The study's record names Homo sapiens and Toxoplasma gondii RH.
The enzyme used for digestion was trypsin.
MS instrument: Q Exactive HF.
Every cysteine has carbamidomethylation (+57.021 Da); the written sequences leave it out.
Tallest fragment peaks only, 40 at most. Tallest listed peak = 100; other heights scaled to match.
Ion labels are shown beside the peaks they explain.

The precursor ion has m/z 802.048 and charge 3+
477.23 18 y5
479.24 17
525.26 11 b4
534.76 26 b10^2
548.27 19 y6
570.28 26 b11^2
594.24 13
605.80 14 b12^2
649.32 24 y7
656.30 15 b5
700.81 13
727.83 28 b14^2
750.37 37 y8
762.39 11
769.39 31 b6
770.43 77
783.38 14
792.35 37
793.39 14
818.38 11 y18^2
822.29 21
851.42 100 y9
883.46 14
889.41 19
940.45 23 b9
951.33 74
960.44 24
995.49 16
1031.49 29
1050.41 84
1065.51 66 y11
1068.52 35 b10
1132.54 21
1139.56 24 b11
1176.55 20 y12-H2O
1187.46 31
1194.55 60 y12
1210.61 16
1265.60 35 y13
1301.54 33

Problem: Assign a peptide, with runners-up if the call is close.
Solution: KCHVMLGGGQAAEDVTTTASGEGK
Confidence: 0.99

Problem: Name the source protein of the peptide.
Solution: Eukaryotic translation initiation factor 3 subunit I (BN1205_083580, B9PTM0, Toxoplasma gondii), residues 251 to 274.